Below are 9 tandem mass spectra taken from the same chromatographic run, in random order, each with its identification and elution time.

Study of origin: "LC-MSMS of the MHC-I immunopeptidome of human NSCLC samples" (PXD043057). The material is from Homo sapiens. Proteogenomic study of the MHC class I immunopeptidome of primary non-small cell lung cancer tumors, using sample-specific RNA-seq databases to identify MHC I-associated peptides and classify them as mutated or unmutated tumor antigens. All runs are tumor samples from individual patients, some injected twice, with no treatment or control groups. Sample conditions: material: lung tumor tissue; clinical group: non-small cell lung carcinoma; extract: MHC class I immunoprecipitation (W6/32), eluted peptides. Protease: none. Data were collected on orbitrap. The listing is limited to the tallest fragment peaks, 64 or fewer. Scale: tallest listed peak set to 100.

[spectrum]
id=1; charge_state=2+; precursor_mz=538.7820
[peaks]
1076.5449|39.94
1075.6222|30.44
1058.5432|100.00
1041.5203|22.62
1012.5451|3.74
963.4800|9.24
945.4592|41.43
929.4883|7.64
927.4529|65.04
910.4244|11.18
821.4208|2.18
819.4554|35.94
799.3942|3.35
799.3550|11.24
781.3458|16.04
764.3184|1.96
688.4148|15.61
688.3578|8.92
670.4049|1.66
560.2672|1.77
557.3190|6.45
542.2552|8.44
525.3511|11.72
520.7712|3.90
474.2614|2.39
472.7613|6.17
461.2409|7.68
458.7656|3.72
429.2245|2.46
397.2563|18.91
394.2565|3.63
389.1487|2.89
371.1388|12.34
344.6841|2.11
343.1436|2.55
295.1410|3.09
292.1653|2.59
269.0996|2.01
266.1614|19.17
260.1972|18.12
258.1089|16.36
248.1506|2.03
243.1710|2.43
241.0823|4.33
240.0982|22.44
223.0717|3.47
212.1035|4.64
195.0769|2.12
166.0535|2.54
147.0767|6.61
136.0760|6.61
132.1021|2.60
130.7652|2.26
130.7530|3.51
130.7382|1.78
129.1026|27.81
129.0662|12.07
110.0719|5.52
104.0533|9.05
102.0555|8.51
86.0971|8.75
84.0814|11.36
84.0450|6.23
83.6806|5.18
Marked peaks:
| m/z | ion |
|---|---|
| 132.1021 | y_1 +L |
| 260.1972 | y_2 +K |
| 397.2563 | y_3 +H |
| 525.3511 | y_4 +K |
| 688.4148 | y_5 +Y |
| 819.4554 | y_6 +M |
| 474.2614 | y_7(2+) +Q |
| 258.1089 | b_2 +EQ |
| 389.1487 | b_3 +M |
| 945.4592 | b_7 |
| 243.1710 | y_2-NH3 |
| 240.0982 | b_2-H2O |
| 241.0823 | b_2-NH3 |
| 371.1388 | b_3-H2O |
| 799.3550 | b_6-H2O |
| 927.4529 | b_7-H2O |
| 102.0555 | a_1 |
| 266.1614 | int(KH) |
| 292.1653 | int(YK) |
| 394.2565 | int(KHK) |
| 429.2245 | int(YKH) |
| 557.3190 | int(YKHK) |
| 560.2672 | int(MYKH) |
| 84.0450 | immonium E-H2O |
| 84.0814 | immonium K-NH3 |
| 86.0971 | immonium L/I |
| 104.0533 | immonium M |
| 110.0719 | immonium H |
| 136.0760 | immonium Y |
Sequence: EQMYKHKL
Confidence in the match: very strong, 99%
Also possible: none close
RT: 28.4 min

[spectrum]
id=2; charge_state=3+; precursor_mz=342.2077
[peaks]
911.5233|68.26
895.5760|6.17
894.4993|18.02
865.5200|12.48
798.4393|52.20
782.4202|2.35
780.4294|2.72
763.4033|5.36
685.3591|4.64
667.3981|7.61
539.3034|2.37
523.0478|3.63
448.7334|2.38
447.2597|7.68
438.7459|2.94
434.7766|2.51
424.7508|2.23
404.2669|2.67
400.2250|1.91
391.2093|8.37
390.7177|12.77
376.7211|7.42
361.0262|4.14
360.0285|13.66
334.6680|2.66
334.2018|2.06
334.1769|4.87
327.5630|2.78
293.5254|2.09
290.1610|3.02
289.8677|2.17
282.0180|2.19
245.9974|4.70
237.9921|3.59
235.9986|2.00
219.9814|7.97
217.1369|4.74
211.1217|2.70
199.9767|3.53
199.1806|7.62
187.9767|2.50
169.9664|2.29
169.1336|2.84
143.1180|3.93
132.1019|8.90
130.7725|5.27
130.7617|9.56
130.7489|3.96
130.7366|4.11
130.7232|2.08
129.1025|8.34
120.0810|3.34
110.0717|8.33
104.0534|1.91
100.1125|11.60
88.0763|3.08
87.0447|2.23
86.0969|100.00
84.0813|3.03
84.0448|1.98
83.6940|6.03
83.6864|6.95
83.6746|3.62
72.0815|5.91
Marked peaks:
| m/z | ion |
|---|---|
| 132.1019 | y_1 +L |
| 539.3034 | y_4 +RNH |
| 667.3981 | y_5 +K |
| 334.2018 | y_5(2+) |
| 798.4393 | y_6 +M |
| 911.5233 | y_7 +L |
| 447.2597 | b_7(2+) |
| 391.2093 | y_6-NH3(2+) |
| 894.4993 | y_7-NH3 |
| 438.7459 | b_7-NH3(2+) |
| 199.1806 | a_2 |
| 84.0813 | immonium K-NH3 |
| 86.0969 | immonium L/I |
| 104.0534 | immonium M |
| 110.0717 | immonium H |
Sequence: ILMKRNHL
Confidence in the match: very strong, 99%
Also possible: none close
RT: 33.5 min

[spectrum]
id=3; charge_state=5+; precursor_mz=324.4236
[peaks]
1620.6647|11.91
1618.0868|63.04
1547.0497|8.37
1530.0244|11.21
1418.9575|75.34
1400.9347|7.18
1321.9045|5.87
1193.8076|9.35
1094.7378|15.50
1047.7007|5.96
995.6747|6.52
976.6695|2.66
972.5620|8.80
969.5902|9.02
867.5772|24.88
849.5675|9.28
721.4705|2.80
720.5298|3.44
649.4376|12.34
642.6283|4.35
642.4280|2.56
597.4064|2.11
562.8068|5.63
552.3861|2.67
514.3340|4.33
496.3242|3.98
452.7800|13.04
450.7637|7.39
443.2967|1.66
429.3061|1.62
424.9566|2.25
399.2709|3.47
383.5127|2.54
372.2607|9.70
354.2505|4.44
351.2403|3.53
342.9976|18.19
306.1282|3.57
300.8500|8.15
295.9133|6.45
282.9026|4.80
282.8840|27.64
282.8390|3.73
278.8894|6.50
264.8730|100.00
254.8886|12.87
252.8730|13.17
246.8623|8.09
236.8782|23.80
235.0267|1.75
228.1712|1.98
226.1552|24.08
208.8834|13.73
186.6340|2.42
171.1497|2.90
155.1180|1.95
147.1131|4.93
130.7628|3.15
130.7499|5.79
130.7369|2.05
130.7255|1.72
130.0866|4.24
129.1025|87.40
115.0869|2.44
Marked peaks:
| m/z | ion |
|---|---|
| 147.1131 | y_1 +K |
| 372.2607 | y_3 +PK |
| 186.6340 | y_3(2+) |
| 443.2967 | y_4 +A |
| 514.3340 | y_5 +A |
| 642.4280 | y_6 +K |
| 867.5772 | y_8 +PK |
| 995.6747 | y_9 +K |
| 1094.7378 | y_10 +V |
| 1193.8076 | y_11 +V |
| 597.4064 | y_11(2+) |
| 1321.9045 | y_12 +K |
| 1418.9575 | y_13 +P |
| 1547.0497 | y_14 +K |
| 976.6695 | b_9 |
| 129.1025 | y_1-H2O |
| 130.0866 | y_1-NH3 |
| 354.2505 | y_3-H2O |
| 1530.0244 | y_14-NH3 |
| 1618.0868 | prec |
| 399.2709 | int(KKAA) |
| 496.3242 | int(PKKAA) |
| 552.3861 | int(PKVVK) |
| 649.4376 | int(PKVVKP) |
Sequence: AKPKVVKPKKAAPKK
Confidence in the match: very strong, 99%
Also possible: none close
RT: 12.2 min

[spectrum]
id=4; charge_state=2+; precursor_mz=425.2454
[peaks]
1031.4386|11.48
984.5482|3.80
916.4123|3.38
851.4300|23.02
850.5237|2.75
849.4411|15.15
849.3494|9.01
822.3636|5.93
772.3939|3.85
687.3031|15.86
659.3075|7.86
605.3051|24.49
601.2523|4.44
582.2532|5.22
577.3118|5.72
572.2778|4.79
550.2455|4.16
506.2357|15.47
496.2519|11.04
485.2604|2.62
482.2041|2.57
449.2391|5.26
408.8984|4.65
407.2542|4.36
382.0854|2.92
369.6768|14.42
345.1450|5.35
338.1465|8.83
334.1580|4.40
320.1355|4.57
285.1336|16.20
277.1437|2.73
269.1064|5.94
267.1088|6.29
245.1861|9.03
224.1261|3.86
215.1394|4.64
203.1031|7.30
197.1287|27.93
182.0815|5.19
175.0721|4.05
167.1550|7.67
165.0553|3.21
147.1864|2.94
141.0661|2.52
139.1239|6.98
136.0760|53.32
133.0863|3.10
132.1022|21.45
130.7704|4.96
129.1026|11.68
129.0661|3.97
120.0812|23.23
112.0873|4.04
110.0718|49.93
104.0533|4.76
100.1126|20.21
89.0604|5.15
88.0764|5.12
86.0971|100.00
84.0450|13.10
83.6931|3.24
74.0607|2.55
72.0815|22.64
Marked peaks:
| m/z | ion |
|---|---|
| 132.1022 | y_1 +L |
| 245.1861 | y_2 +L |
| 267.1088 | b_2 +HE |
| 338.1465 | b_3 +A |
| 506.2357 | b_5 +PA |
| 605.3051 | b_6 +V |
| 320.1355 | b_3-H2O |
| 577.3118 | a_6 |
| 72.0815 | immonium V |
| 84.0450 | immonium E-H2O |
| 86.0971 | immonium L/I |
| 110.0718 | immonium H |
Sequence: HEAPAVLL
Confidence in the match: strong, 95%
Also possible: none close
RT: 61.7 min

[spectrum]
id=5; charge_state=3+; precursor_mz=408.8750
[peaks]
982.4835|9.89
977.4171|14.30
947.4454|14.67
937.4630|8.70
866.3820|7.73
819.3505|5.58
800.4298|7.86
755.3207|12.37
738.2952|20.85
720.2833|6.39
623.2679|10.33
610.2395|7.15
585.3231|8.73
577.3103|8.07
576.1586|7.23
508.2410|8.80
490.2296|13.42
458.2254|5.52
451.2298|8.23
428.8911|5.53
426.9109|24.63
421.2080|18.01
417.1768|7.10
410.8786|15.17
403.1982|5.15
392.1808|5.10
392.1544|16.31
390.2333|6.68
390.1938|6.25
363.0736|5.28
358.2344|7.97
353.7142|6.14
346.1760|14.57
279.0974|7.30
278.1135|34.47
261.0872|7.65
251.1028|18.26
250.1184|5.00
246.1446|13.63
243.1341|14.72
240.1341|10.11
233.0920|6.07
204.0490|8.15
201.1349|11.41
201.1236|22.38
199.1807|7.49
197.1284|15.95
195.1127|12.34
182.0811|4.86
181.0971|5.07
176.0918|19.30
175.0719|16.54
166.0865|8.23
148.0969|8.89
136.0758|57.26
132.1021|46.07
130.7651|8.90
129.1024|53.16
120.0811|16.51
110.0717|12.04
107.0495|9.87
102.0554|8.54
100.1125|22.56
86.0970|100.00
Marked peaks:
| m/z | ion |
|---|---|
| 132.1021 | y_1 +L |
| 421.2080 | b_3 +KEY |
| 508.2410 | b_4 +S |
| 623.2679 | b_5 +D |
| 738.2952 | b_6 +D |
| 866.3820 | b_7 +K |
| 243.1341 | y_2-NH3 |
| 585.3231 | y_5-NH3 |
| 240.1341 | b_2-H2O |
| 490.2296 | b_4-H2O |
| 720.2833 | b_6-H2O |
| 947.4454 | b_8-H2O |
| 403.1982 | prec-NH3(3+) |
| 458.2254 | int(DDKV) |
| 86.0970 | immonium L/I |
| 102.0554 | immonium E |
| 136.0758 | immonium Y |
Sequence: KEYSDDKVQL
Confidence in the match: very strong, 99%
Also possible: none close
RT: 43.6 min

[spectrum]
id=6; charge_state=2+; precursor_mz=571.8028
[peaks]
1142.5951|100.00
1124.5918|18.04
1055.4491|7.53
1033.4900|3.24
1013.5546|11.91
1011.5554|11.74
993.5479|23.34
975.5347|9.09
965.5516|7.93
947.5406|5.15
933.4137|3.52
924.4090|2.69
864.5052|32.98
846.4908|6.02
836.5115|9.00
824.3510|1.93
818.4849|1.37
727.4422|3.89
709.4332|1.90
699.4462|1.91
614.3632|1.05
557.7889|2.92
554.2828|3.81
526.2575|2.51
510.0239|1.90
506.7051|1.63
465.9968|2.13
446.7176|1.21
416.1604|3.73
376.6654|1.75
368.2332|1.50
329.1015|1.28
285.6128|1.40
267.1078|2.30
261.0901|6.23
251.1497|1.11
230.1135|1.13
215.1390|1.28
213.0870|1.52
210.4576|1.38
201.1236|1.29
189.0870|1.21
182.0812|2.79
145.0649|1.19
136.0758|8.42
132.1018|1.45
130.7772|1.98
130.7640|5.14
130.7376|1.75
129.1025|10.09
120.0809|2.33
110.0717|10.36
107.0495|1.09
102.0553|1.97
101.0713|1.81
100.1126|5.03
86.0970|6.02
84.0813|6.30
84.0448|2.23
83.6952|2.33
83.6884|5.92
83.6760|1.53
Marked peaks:
| m/z | ion |
|---|---|
| 416.1604 | y_3 +HEM |
| 1013.5546 | y_8 |
| 614.3632 | b_5 |
| 727.4422 | b_6 +L |
| 864.5052 | b_7 +H |
| 993.5479 | b_8 +E |
| 261.0901 | y_2-H2O |
| 709.4332 | b_6-H2O |
| 846.4908 | b_7-H2O |
| 975.5347 | b_8-H2O |
| 102.0553 | a_1 |
| 215.1390 | a_2 |
| 699.4462 | a_6 |
| 836.5115 | a_7 |
| 965.5516 | a_8 |
| 1142.5951 | prec |
| 84.0448 | immonium E-H2O |
| 84.0813 | immonium K-NH3 |
| 86.0970 | immonium L/I |
| 110.0717 | immonium H |
Sequence: ELRSKLHEM
Confidence in the match: very strong, 99%
Also possible: none close
RT: 33.8 min

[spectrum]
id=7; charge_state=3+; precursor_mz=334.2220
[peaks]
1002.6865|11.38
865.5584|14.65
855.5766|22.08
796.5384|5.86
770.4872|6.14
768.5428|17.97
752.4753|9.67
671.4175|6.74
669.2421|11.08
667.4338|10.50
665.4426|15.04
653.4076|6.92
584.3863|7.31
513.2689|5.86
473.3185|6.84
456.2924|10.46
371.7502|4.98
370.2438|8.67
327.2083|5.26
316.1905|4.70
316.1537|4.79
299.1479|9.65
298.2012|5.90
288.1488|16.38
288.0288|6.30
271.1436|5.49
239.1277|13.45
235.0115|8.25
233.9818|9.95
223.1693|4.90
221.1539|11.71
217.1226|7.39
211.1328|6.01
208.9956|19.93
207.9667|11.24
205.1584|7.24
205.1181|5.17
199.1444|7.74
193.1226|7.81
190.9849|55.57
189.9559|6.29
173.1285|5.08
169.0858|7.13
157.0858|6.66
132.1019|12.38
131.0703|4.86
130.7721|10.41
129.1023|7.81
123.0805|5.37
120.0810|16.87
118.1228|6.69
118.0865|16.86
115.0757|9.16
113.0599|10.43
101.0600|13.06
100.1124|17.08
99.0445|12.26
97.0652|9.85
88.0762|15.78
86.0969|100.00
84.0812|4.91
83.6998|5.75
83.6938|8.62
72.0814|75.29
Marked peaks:
| m/z | ion |
|---|---|
| 118.0865 | y_1 +V |
| 205.1181 | y_2 +S |
| 456.2924 | b_4 |
| 584.3863 | b_5 +K |
| 796.5384 | b_7 +VL |
| 665.4426 | b_6-H2O |
| 865.5584 | b_8-H2O |
| 768.5428 | a_7 |
| 72.0814 | immonium V |
| 84.0812 | immonium K-NH3 |
| 86.0969 | immonium L/I |
Sequence: SRVLKVLSV
Confidence in the match: very strong, 99%
Also possible: none close
RT: 59.7 min

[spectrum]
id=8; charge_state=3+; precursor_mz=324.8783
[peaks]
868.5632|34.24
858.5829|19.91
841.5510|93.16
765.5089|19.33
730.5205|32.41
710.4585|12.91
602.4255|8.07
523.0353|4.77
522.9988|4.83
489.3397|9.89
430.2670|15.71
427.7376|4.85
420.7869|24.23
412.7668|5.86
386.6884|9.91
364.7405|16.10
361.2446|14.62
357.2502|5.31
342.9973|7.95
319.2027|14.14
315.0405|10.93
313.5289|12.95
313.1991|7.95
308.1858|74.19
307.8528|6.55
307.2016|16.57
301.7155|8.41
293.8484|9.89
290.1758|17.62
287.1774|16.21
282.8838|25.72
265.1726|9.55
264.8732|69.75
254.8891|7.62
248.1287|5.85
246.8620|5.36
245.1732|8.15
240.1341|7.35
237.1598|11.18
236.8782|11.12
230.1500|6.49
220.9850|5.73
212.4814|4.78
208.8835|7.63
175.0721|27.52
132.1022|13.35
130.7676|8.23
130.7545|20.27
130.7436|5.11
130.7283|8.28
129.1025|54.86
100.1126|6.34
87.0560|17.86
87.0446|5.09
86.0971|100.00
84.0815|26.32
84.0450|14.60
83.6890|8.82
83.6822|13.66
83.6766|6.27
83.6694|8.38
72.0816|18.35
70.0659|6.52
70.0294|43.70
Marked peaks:
| m/z | ion |
|---|---|
| 132.1022 | y_1 +L |
| 361.2446 | y_3 +TK |
| 489.3397 | y_4 +K |
| 245.1732 | y_4(2+) |
| 602.4255 | y_5 +L |
| 301.7155 | y_5(2+) |
| 730.5205 | y_6 +K |
| 858.5829 | y_7 +Q |
| 357.2502 | y_6-NH3(2+) |
| 841.5510 | y_7-NH3 |
| 420.7869 | y_7-H2O(2+) |
| 87.0560 | a_1 |
| 319.2027 | prec-NH3(3+) |
| 84.0450 | immonium Q-NH3 |
| 84.0815 | immonium K-NH3 |
| 86.0971 | immonium L/I |
Sequence: NQKLKTKL
Confidence in the match: strong, 95%
Also possible: none close
RT: 26.9 min

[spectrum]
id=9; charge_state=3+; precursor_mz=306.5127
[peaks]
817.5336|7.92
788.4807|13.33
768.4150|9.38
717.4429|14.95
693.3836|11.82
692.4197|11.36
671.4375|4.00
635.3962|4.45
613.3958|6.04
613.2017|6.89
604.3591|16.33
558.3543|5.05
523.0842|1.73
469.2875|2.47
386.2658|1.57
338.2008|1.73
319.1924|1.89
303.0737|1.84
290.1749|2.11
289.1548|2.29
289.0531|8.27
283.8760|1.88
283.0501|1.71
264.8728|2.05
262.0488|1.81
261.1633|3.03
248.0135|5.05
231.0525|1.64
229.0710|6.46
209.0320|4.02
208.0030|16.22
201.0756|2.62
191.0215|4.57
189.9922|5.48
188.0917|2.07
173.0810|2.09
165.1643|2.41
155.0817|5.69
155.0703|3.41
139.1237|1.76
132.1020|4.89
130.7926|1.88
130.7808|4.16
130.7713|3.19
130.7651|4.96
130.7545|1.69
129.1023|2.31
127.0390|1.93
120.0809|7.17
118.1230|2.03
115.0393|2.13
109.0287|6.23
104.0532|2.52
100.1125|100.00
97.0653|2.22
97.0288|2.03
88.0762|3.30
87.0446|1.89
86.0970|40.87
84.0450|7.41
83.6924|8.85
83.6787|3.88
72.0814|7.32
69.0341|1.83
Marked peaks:
| m/z | ion |
|---|---|
| 132.1020 | y_1 +L |
| 604.3591 | y_5 |
| 717.4429 | y_6 +L |
| 788.4807 | y_7 +A |
| 768.4150 | b_7-H2O |
| 84.0450 | immonium E-H2O |
| 86.0970 | immonium L/I |
| 104.0532 | immonium M |
Sequence: EALRKMGL
Confidence in the match: strong, 95%
Also possible: none close
RT: 47.5 min